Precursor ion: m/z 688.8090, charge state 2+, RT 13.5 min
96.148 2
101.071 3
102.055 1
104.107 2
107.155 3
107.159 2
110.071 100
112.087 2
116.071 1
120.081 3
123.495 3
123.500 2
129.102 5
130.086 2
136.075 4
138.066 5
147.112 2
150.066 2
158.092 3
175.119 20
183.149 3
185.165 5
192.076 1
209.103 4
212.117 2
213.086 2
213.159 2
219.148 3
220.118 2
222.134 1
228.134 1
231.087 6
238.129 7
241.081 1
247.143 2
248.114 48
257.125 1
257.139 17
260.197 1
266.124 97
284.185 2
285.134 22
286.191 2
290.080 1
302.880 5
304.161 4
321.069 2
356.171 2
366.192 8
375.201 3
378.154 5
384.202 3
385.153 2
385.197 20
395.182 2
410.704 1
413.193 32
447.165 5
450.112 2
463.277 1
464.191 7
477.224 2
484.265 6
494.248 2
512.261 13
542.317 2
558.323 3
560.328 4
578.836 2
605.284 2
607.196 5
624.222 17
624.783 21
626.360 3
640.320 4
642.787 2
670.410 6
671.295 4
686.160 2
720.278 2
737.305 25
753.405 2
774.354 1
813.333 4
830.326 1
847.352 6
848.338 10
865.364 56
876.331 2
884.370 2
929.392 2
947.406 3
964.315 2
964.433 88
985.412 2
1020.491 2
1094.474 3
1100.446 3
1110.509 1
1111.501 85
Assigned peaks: 175.12 is y1 +R | 304.16 is y2 +Q[Deamidated] | 464.19 is y3 +C[Carbamidomethyl] | 624.22 is y4 +C[Carbamidomethyl] | 737.31 is y5 +L | 865.36 is y6 +Q | 964.43 is y7 +V | 1111.50 is y8 +F | 624.78 is y9++ +H | 266.12 is b3 +GAH | 413.19 is b4 +F | 512.26 is b5 +V | 640.32 is b6 +Q | 753.41 is b7 +L | 158.09 is y1-NH3 | 447.17 is y3-NH3 | 607.20 is y4-NH3 | 720.28 is y5-NH3 | 848.34 is y6-NH3 | 947.41 is y7-NH3 | 1094.47 is y8-NH3 | 248.11 is b3-H2O | 395.18 is b4-H2O | 494.25 is b5-H2O | 101.07 is a2 | 238.13 is a3 | 385.20 is a4 | 484.27 is a5 | 209.10 is internal AH | 219.15 is internal FV-CO | 228.13 is internal VQ | 247.14 is internal FV | 257.14 is internal HF-CO | 285.13 is internal HF | 290.08 is internal C[Carbamidomethyl]Q[Deamidated] | 321.07 is internal C[Carbamidomethyl]C[Carbamidomethyl] | 356.17 is internal AHF | 375.20 is internal FVQ | 384.20 is internal HFV | 450.11 is internal C[Carbamidomethyl]C[Carbamidomethyl]Q[Deamidated] | 110.07 is immonium H | 112.09 is immonium R-NH3 | 120.08 is immonium F
Matches:
* GAHFVQLC[Carbamidomethyl]C[Carbamidomethyl]Q[Deamidated]R [probable, 90%]
Monoisotopic mass: 1375.6125 Da; Error: -6.6 ppm; Bonds covered: 9 of 10; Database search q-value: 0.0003

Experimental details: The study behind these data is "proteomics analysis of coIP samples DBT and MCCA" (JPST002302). This one is from Mus musculus. The sample: treatment: anti-MCCA antibody pull-down. The protease here was trypsin. Spectra were acquired by HCD fragmentation; the instrument was Q Exactive.